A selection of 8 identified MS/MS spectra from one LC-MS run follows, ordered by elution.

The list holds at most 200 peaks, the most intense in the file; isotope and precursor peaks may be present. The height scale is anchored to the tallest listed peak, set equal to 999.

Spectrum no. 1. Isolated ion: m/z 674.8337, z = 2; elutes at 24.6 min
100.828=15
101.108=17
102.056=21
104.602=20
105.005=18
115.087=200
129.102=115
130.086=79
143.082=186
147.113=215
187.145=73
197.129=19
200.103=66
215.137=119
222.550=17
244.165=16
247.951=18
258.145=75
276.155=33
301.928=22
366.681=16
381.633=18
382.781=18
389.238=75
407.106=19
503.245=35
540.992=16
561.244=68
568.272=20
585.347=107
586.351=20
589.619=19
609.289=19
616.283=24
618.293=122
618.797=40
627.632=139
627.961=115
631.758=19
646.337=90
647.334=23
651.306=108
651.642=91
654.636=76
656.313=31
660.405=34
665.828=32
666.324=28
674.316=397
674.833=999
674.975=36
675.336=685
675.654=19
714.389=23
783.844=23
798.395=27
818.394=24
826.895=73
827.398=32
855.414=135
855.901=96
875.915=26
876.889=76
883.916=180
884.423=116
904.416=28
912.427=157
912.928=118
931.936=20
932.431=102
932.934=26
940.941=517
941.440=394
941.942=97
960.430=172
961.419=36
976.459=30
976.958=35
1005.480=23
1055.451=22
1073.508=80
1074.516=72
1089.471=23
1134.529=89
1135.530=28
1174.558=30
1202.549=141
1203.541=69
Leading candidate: LTEEERSDLEK
Match confidence: 0.99
Intensity explained: 44%; Bond coverage: 6 of 10; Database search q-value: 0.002
Interpreted peaks:
- 674.833: precursor++
- 675.336: precursor++ isotope
- 147.113: y1
- 960.430: b8
- 1202.549: b10
- 618.293: y10++
- 215.137: b2
- 129.102: y1-H2O
- 932.431: a8
- 1134.529: y9
- 1073.508: b9
- 130.086: y1-NH3
- 258.145: y2-H2O
- 389.238: y3
- 187.145: a2
- 1074.516: b9 isotope
- 618.797: y10++ isotope
- 503.245: y8++
- 276.155: y2
- 665.828: precursor-H2O++
- 1174.558: a10
- 1135.530: y9 isotope
- 666.324: precursor-H2O++ isotope
- 1005.480: y8
- 102.056: immonium E
- 197.129: b2-H2O
- 609.289: y10-H2O++
- 101.108: immonium K

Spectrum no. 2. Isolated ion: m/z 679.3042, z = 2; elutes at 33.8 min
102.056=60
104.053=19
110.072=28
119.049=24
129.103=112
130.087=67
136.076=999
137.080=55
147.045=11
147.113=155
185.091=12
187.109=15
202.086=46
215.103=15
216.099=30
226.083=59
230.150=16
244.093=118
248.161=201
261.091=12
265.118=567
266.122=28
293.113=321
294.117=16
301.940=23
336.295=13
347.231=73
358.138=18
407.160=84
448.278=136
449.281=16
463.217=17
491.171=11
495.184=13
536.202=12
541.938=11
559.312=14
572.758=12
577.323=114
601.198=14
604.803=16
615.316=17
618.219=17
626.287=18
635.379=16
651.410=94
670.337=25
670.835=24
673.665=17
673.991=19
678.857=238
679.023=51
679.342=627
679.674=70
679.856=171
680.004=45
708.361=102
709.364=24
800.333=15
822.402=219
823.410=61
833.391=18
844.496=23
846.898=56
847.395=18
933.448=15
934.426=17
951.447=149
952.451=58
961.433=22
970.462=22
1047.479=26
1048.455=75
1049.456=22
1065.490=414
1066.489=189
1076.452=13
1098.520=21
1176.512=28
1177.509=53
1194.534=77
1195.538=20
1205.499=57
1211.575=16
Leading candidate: YENENMETVTK
Match confidence: 0.99
Intensity explained: 70%; Bond coverage: 10 of 10; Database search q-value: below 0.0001
Interpreted peaks:
- 136.076: immonium Y
- 265.118: a2
- 1065.490: y9
- 293.113: b2
- 822.402: y7
- 248.161: y2
- 1066.489: y9 isotope
- 147.113: y1
- 951.447: y8
- 448.278: y4
- 244.093: int EN
- 577.323: y5
- 129.103: y1-H2O
- 708.361: y6
- 407.160: b3
- 1194.534: y10
- 1048.455: y9-NH3
- 347.231: y3
- 130.087: y1-NH3
- 823.410: y7 isotope
- 102.056: immonium E
- 226.083: int EN-H2O
- 952.451: y8 isotope
- 137.080: immonium Y isotope
- 1177.509: y10-NH3
- 216.099: int EN-CO
- 266.122: a2 isotope
- 1176.512: y10-H2O
- 1047.479: y9-H2O
- 709.364: y6 isotope
- 1049.456: y9-NH3 isotope
- 1195.538: y10 isotope
- 104.053: immonium M
- 358.138: int NEN
- 934.426: y8-NH3
- 230.150: y2-H2O
- 449.281: y4 isotope
- 294.117: b2 isotope
- 559.312: y5-H2O
- 536.202: b4
- 261.091: int ME

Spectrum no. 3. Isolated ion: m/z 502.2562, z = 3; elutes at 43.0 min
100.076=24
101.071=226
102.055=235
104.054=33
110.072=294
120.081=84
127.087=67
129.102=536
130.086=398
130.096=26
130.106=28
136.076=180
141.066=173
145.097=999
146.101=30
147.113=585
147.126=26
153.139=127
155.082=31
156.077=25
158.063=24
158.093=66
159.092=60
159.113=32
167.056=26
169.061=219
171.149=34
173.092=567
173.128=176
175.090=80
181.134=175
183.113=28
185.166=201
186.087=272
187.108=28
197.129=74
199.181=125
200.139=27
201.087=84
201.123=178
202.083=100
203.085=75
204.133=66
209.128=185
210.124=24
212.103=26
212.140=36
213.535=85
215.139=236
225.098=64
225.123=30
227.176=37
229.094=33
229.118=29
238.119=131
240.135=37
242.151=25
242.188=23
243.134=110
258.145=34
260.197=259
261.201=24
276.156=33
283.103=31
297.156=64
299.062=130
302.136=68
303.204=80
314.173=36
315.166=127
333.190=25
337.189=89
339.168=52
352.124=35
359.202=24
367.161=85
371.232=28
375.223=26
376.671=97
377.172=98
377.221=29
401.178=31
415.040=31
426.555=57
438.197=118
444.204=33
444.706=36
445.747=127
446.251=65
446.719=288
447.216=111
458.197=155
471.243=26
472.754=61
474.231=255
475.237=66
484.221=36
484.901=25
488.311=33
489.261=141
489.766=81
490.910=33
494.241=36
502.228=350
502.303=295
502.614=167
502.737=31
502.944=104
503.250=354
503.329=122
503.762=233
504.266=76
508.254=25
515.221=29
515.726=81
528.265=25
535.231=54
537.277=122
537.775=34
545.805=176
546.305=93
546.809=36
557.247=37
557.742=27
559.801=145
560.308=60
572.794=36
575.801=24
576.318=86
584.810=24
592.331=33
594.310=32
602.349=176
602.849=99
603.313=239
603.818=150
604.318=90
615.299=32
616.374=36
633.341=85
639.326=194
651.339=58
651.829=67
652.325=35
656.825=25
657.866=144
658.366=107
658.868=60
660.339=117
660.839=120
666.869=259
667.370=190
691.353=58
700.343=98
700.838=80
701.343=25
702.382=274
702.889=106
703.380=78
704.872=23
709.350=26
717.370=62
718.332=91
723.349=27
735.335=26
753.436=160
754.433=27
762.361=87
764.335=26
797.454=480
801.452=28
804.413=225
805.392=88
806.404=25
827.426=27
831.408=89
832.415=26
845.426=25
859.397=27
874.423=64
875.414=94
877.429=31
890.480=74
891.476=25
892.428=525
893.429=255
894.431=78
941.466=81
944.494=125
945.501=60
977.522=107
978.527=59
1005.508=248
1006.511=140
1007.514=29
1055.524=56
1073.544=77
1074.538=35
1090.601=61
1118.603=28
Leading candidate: ANNSLISNDRSWK
Match confidence: 0.99
Intensity explained: 27%; Bond coverage: 11 of 12; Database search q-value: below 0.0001
Interpreted peaks:
- 147.113: y1
- 129.102: y1-H2O
- 892.428: y7
- 130.086: y1-NH3
- 446.719: y7++
- 186.087: b2
- 893.429: y7 isotope
- 1005.508: y8
- 603.313: y10++
- 169.061: b2-NH3
- 603.818: y10++ isotope
- 559.801: y9++
- 1006.511: y8 isotope
- 315.166: int NSL
- 660.839: y11++ isotope
- 438.197: y7-NH3++
- 660.339: y11++
- 447.216: y7++ isotope
- 604.318: y10++ 2nd isotope
- 805.392: y6
- 576.318: y4
- 894.431: y7 2nd isotope
- 651.829: y11-NH3++
- 158.093: a2
- 297.156: int NSL-H2O
- 874.423: y7-H2O
- 717.370: y12++
- 159.092: immonium W
- 560.308: y9++ isotope
- 691.353: y5
- 651.339: y11-H2O++
- 594.310: y10-H2O++
- 283.103: b3-NH3
- 1007.514: y8 2nd isotope
- 130.106: y1-H2O isotope
- 1118.603: y9
- 333.190: y2

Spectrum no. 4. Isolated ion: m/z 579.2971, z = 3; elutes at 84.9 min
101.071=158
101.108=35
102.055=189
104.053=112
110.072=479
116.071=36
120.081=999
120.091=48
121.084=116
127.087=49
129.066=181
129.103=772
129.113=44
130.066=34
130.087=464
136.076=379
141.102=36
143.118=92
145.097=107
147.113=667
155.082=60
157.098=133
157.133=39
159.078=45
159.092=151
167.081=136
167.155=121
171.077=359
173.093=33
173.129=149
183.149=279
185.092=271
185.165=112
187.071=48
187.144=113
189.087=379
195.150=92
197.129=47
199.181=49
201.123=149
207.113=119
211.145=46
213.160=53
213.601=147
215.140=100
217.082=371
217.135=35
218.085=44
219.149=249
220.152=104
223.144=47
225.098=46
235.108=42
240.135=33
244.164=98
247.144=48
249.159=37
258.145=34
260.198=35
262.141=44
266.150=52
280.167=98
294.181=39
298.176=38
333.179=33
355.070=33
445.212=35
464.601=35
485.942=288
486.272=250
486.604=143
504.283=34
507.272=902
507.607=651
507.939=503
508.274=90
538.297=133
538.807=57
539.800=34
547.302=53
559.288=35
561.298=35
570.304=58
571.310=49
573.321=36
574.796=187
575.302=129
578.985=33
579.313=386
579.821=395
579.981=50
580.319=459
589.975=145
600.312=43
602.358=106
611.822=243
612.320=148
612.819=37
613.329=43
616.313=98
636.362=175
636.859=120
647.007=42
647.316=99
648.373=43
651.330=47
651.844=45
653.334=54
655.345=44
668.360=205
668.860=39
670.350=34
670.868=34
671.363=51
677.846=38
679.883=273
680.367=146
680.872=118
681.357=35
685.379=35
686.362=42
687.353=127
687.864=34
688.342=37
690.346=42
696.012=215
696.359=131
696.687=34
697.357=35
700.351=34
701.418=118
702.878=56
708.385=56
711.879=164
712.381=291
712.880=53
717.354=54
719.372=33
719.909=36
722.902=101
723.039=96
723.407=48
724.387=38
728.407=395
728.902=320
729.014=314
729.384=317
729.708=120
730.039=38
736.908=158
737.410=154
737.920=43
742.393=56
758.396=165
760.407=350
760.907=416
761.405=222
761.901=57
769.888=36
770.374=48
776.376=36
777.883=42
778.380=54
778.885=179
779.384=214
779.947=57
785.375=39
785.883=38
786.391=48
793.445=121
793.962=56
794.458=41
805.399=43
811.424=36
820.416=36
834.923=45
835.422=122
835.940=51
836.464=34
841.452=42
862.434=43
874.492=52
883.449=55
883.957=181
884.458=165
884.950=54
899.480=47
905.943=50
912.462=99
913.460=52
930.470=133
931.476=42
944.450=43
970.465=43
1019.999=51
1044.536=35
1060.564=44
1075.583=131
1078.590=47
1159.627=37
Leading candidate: TDPSIM(ox)GGM(ox)IVRIGEK
Match confidence: 0.99
Intensity explained: 39%; Bond coverage: 9 of 15; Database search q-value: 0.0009
Interpreted peaks:
- 507.272: y14+++
- 129.103: y1-H2O
- 147.113: y1
- 507.607: y14+++ isotope
- 507.939: y14+++ 2nd isotope
- 130.087: y1-NH3
- 580.319: y11-CH4SO++ isotope
- 760.907: y14++ isotope
- 728.407: y14-CH4SO++
- 579.821: y11-CH4SO++
- 189.087: a2
- 217.082: b2
- 760.407: y14++
- 728.902: y14-CH4SO++ isotope
- 611.822: y11++
- 761.405: y14++ 2nd isotope
- 668.360: y12++
- 102.055: immonium E
- 636.362: y12-CH4SO++
- 711.879: y13++
- 612.320: y11++ isotope
- 538.297: y10++
- 1075.583: y10
- 636.859: y12-CH4SO++ isotope
- 701.418: y6
- 104.053: immonium M
- 602.358: y5
- 280.167: int PSI-H2O
- 508.274: y14+++ 3rd isotope
- 761.901: y14++ 3rd isotope
- 702.878: y13-H2O++
- 786.391: b15-H2O++
- 129.113: immonium R
- 218.085: b2 isotope
- 668.860: y12++ isotope
- 298.176: int PSI
- 612.819: y11++ 2nd isotope
- 445.212: int PSIM(ox)
- 101.108: immonium K
- 130.066: y2-NH3++
- 258.145: y2-H2O
- 333.179: y3

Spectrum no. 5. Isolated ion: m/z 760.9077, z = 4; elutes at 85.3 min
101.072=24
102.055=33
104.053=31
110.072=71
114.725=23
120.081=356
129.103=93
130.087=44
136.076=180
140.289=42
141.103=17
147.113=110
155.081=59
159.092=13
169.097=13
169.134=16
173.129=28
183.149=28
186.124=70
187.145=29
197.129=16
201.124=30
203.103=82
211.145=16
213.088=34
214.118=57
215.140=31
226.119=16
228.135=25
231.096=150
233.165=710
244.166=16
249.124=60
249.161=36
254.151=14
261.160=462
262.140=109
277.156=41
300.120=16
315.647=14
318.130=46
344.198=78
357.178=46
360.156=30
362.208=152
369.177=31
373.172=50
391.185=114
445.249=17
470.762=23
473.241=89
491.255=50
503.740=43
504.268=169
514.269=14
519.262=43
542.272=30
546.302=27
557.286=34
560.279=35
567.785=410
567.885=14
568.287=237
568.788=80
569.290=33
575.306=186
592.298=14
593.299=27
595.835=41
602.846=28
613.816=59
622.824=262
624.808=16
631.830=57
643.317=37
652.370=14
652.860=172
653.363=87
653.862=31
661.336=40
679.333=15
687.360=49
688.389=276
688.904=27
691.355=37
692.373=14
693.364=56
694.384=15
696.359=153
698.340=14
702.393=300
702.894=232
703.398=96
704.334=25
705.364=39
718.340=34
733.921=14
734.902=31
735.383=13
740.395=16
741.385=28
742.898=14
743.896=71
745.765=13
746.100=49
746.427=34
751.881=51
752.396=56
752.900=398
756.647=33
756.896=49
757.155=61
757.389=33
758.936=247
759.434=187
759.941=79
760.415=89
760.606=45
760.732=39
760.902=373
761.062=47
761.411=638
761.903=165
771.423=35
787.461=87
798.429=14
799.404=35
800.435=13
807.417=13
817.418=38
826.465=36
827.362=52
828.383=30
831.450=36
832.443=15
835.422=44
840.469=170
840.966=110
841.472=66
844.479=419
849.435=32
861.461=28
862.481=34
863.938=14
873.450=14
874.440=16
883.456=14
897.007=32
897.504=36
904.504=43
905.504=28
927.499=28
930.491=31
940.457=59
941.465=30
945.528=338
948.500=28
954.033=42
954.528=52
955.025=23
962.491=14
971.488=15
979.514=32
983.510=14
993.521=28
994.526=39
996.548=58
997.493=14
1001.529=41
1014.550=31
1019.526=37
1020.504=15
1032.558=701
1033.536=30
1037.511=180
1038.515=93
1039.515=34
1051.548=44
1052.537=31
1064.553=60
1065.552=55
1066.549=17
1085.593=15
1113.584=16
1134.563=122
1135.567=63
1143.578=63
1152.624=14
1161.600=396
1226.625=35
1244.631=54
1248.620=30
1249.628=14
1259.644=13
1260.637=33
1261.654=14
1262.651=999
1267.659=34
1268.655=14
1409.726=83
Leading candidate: NVVHELRITNQVIYLNPPIEECRYK
Match confidence: 0.90
Intensity explained: 26%; Bond coverage: 11 of 24; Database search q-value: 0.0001
Interpreted peaks:
- 567.785: y9++
- 702.393: b12++
- 758.936: b13++
- 568.287: y9++ isotope
- 702.894: b12++ isotope
- 759.434: b13++ isotope
- 1037.511: y8
- 136.076: immonium Y
- 652.860: b11++
- 840.469: b14++
- 1134.563: y9
- 147.113: y1
- 840.966: b14++ isotope
- 703.398: b12++ 2nd isotope
- 129.103: y1-H2O
- 1038.515: y8 isotope
- 653.363: b11++ isotope
- 568.788: y9++ 2nd isotope
- 759.941: b13++ 2nd isotope
- 110.072: immonium H
- 186.124: a2
- 841.472: b14++ 2nd isotope
- 1135.567: y9 isotope
- 940.457: y7
- 214.118: b2
- 954.528: b16++ isotope
- 756.896: precursor-NH3++++ isotope
- 130.087: y1-NH3
- 519.262: y8++
- 954.033: b16++
- 897.504: b15++ isotope
- 831.450: b7-NH3
- 1039.515: y8 2nd isotope
- 102.055: immonium E
- 569.290: y9++ 3rd isotope
- 756.647: precursor-NH3++++
- 897.007: b15++
- 653.862: b11++ 2nd isotope
- 941.465: y7 isotope
- 101.072: immonium Q
- 955.025: b16++ 2nd isotope
- 624.808: y10++
- 692.373: b6

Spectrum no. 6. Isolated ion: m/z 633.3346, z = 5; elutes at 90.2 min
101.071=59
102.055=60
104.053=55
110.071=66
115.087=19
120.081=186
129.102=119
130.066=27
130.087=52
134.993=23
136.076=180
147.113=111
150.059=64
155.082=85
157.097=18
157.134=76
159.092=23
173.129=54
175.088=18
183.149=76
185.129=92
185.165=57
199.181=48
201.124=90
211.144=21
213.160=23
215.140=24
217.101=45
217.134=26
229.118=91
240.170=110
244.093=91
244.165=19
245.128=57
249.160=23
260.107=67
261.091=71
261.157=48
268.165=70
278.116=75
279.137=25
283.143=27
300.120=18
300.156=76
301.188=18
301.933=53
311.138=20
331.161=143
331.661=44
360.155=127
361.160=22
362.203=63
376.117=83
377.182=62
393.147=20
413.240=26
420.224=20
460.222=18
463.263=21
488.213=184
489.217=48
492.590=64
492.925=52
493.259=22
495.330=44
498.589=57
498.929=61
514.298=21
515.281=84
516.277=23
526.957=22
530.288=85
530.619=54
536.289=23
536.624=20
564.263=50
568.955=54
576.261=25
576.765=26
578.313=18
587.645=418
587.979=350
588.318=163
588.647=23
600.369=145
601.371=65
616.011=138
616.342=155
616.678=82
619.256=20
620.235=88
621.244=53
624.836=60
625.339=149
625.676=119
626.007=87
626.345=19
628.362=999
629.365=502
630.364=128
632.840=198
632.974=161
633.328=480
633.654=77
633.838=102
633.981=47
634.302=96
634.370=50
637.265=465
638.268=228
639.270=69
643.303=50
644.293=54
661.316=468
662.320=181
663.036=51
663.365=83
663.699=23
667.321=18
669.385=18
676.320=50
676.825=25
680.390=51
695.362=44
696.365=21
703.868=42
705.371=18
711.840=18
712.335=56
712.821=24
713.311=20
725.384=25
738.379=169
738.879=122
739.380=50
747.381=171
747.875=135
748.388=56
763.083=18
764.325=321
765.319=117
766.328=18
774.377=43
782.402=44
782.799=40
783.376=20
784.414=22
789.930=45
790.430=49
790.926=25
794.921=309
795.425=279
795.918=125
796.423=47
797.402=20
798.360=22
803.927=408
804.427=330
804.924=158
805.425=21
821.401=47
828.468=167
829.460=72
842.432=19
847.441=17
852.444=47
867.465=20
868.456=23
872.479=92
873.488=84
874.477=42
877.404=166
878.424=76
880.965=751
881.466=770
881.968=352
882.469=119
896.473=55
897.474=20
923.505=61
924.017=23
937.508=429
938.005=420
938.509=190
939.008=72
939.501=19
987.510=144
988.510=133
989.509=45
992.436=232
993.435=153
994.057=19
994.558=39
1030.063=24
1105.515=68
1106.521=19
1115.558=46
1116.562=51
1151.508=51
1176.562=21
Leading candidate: YRQVASHVGLHSASIPGILALDLCPSDTNK
Match confidence: 0.99
Intensity explained: 54%; Bond coverage: 19 of 29; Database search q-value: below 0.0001
Interpreted peaks:
- 881.466: b17++ isotope
- 880.965: b17++
- 661.316: y6
- 937.508: b18++
- 938.005: b18++ isotope
- 587.645: b17+++
- 803.927: b15++
- 881.968: b17++ 2nd isotope
- 587.979: b17+++ isotope
- 804.427: b15++ isotope
- 764.325: y7
- 794.921: b15-H2O++
- 795.425: b15-H2O++ isotope
- 992.436: y9
- 938.509: b18++ 2nd isotope
- 488.213: y9-NH3++
- 662.320: y6 isotope
- 136.076: immonium Y
- 747.381: b14++
- 738.379: b14-H2O++
- 877.404: y8
- 588.318: b17+++ 2nd isotope
- 804.924: b15++ 2nd isotope
- 993.435: y9 isotope
- 625.339: b18+++
- 331.161: y6++
- 738.879: b14-H2O++ isotope
- 129.102: y1-H2O
- 882.469: b17++ 3rd isotope
- 625.676: b18+++ isotope
- 147.113: y1
- 185.129: int LA
- 229.118: int LD
- 201.124: int SI
- 626.007: b18+++ 2nd isotope
- 155.082: int PG
- 663.365: b19+++ isotope
- 157.134: int LA-CO
- 300.156: int ALD
- 183.149: int IP-CO
- 939.008: b18++ 3rd isotope
- 268.165: int IPG
- 1105.515: y10
- 110.071: immonium H
- 362.203: y3
- 624.836: b11++
- 101.071: immonium Q
- 498.589: b14+++
- 173.129: int SI-CO
- 644.293: y6-NH3
- 130.087: y1-NH3
- 663.036: b19+++
- 643.303: y6-H2O
- 564.263: y5
- 739.380: b14-H2O++ 2nd isotope
- 261.157: y2
- 852.444: b16++
- 217.101: int LC
- 331.661: y6++ isotope
- 695.362: b13-NH3++
- 703.868: b13++
- 994.558: b19++ isotope
- 413.240: int LALD
- 588.647: b17+++ 3rd isotope
- 536.289: b15+++
- 663.699: b19+++ 2nd isotope
- 1176.562: y11
- 805.425: b15++ 3rd isotope
- 211.144: int IP
- 536.624: b15+++ isotope
- 842.432: b7
- 1106.521: y10 isotope
- 994.057: b19++
- 626.345: b18+++ 3rd isotope
- 705.371: b6
- 157.097: int VG
- 300.120: int PSD

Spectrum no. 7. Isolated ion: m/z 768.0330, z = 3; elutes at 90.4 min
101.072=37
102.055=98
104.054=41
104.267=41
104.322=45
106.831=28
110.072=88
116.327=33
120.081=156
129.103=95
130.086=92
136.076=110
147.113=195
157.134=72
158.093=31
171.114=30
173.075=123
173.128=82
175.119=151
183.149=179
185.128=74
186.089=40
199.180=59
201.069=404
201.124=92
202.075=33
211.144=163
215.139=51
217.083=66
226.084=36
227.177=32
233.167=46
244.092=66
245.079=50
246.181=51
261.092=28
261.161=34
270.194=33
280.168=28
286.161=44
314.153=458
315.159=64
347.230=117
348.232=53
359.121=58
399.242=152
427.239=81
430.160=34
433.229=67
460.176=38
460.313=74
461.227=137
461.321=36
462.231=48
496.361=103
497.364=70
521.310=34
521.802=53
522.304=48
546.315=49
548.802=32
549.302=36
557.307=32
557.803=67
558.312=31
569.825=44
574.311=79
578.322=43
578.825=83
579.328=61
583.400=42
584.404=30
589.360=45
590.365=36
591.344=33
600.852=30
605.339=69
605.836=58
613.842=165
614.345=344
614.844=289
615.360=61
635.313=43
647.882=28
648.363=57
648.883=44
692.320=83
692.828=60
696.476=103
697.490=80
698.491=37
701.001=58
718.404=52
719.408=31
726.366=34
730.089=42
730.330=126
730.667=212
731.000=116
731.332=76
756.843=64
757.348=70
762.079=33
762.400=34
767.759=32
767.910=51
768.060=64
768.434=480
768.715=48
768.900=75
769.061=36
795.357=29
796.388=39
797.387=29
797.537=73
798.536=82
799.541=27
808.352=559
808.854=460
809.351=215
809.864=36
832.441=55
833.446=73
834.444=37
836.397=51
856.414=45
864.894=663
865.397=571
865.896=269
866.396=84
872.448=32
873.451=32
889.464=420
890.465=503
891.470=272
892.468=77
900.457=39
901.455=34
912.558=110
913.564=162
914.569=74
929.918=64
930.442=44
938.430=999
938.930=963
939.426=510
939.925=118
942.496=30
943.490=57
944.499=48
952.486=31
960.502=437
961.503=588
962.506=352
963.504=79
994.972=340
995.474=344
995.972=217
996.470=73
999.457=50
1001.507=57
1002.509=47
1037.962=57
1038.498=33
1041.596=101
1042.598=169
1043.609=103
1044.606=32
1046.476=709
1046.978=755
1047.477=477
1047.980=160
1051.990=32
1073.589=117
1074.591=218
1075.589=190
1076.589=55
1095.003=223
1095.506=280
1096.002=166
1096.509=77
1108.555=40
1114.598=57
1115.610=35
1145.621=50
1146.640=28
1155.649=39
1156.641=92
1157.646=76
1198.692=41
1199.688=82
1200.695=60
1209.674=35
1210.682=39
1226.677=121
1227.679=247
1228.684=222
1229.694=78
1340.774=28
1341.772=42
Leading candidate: LPCIFICENNRYGMGTSVER
Match confidence: 0.99
Intensity explained: 47%; Bond coverage: 11 of 19; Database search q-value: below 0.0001
Interpreted peaks:
- 938.430: y16++
- 938.930: y16++ isotope
- 1046.978: y18++ isotope
- 1046.476: y18++
- 864.894: y15++
- 865.397: y15++ isotope
- 808.352: y14++
- 939.426: y16++ 2nd isotope
- 1047.477: y18++ 2nd isotope
- 808.854: y14++ isotope
- 314.153: b3
- 995.474: y17++ isotope
- 994.972: y17++
- 1095.506: y19++ isotope
- 865.896: y15++ 2nd isotope
- 1095.003: y19++
- 995.972: y17++ 2nd isotope
- 809.351: y14++ 2nd isotope
- 183.149: a2
- 1096.002: y19++ 2nd isotope
- 211.144: b2
- 1047.980: y18++ 3rd isotope
- 120.081: immonium F
- 399.242: a4
- 175.119: y1
- 939.925: y16++ 3rd isotope
- 136.076: immonium Y
- 102.055: immonium E
- 866.396: y15++ 3rd isotope
- 692.320: y12++
- 427.239: b4
- 574.311: b5
- 1096.509: y19++ 3rd isotope
- 996.470: y17++ 3rd isotope
- 757.348: y13++ isotope
- 929.918: y16-NH3++
- 756.843: y13++
- 315.159: b3 isotope
- 692.828: y12++ isotope
- 1037.962: y18-NH3++
- 836.397: y8
- 999.457: y9
- 546.315: a5
- 286.161: a3
- 104.054: immonium M
- 158.093: y1-NH3
Likely interfering peptide: IRLISLTDENALAGNEELTVK (3+, m/z 767.09): y1 147.113, y2 246.181, b2 270.194, y3 347.230, y4 460.313, b4 496.361, y5 589.360, b6 696.476, y6 718.404, y7 832.441, y8 889.464, b8 912.558, y9 960.502, b9 1041.596, y10 1073.589, b11 1226.677

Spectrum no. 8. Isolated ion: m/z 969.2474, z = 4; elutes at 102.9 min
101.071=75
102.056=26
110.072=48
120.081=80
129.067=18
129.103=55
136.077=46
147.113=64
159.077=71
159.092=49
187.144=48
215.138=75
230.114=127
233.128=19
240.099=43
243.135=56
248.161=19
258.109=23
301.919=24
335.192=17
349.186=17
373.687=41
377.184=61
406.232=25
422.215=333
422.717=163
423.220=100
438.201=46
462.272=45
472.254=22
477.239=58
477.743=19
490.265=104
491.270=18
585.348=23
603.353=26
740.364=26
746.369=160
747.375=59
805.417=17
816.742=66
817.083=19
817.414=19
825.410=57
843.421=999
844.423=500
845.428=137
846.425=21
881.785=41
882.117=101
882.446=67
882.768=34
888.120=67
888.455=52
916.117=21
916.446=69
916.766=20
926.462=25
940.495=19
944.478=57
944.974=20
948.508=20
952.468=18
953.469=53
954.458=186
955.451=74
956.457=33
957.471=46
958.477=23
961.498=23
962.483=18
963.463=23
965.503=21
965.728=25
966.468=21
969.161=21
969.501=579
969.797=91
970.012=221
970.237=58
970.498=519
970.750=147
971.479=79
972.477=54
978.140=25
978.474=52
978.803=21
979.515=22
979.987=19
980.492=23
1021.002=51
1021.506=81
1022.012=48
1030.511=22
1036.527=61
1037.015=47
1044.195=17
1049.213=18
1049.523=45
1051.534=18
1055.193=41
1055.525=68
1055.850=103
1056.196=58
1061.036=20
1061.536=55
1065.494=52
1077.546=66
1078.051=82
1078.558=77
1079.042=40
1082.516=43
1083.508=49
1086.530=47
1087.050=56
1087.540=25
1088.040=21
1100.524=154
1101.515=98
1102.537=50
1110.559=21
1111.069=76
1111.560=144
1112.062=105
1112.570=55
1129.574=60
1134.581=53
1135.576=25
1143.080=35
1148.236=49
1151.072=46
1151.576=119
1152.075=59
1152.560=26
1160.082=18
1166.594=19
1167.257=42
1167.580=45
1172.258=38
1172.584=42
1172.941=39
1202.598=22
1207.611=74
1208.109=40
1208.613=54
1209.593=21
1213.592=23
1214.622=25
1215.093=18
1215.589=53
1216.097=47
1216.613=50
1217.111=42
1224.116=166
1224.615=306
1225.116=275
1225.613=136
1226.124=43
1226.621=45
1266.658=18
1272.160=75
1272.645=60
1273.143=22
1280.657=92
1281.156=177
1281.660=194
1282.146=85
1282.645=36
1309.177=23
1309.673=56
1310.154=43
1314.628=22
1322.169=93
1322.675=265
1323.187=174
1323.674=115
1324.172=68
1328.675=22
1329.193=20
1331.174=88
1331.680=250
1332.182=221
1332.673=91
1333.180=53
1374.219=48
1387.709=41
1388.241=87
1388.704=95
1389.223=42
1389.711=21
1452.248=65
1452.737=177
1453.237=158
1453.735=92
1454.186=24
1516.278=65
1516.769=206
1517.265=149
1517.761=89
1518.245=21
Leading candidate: TGAFLLQGFIQDRAGRMAGETPELTLEQPPQDASTK
Match confidence: 0.90
Intensity explained: 54%; Bond coverage: 17 of 35; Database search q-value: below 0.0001
Interpreted peaks:
- 843.421: y8
- 844.423: y8 isotope
- 422.215: y8++
- 1224.615: b23++ isotope
- 1225.116: b23++ 2nd isotope
- 1322.675: b25-NH3++
- 1331.680: b25++ isotope
- 1332.182: b25++ 2nd isotope
- 1516.769: b28++ isotope
- 1281.660: b24++ 2nd isotope
- 954.458: y9-NH3
- 1281.156: b24++ isotope
- 1323.187: b25-NH3++ isotope
- 1224.116: b23++
- 422.717: y8++ isotope
- 746.369: y7
- 1100.524: y10
- 1517.265: b28++ 2nd isotope
- 845.428: y8 2nd isotope
- 1225.613: b23++ 3rd isotope
- 230.114: b3
- 1151.576: b22-NH3++ isotope
- 490.265: b5
- 423.220: y8++ 2nd isotope
- 1322.169: b25-H2O++
- 1280.657: b24++
- 1332.673: b25++ 3rd isotope
- 1517.761: b28++ 3rd isotope
- 1331.174: b25++
- 120.081: immonium F
- 971.479: y9
- 1111.069: b21++
- 101.071: immonium Q
- 1272.160: b24-NH3++
- 215.138: int LT
- 159.077: b2
- 1452.248: b27++
- 1516.278: b28++
- 147.113: y1
- 377.184: b4
- 747.375: y7 isotope
- 1152.075: b22-NH3++ 2nd isotope
- 477.239: y9-H2O++
- 825.410: y8-H2O
- 243.135: int EL
- 129.103: y1-H2O
- 972.477: y9 isotope
- 1215.589: b23-NH3++
- 953.469: y9-H2O
- 1102.537: b21-NH3++
- 1083.508: y10-NH3
- 159.092: y3-H2O++
- 187.144: int LT-CO
- 1216.097: b23-NH3++ isotope
- 1151.072: b22-NH3++
- 438.201: int PPQD
- 462.272: a5
- 1082.516: y10-H2O
- 240.099: int EQ-H2O
- 1387.709: b26++
- 373.687: y7++
- 102.056: immonium E
- 603.353: b6
- 406.232: y4
- 585.348: b6-H2O
- 1213.592: y11
- 258.109: int EQ
- 472.254: b5-H2O
- 1209.593: b34+++
- 846.425: y8 3rd isotope
- 248.161: y2
- 477.743: y9-H2O++ isotope
- 1166.594: y32+++
- 1215.093: b23-H2O++
- 129.067: int GA
- 491.270: b5 isotope
- 1051.534: b20-H2O++
- 335.192: y3
- 349.186: a4

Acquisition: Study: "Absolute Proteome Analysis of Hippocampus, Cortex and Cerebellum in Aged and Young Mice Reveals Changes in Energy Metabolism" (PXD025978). Derived from Mus musculus. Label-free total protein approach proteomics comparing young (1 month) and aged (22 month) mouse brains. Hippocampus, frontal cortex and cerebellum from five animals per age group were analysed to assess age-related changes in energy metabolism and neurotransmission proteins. Experimental condition: strain: C57BL/10J; extract: SDS lysate, MED FASP LysC and trypsin digest. The digest was prepared with trypsin. Fragment spectra were generated by HCD and measured on Q Exactive HF.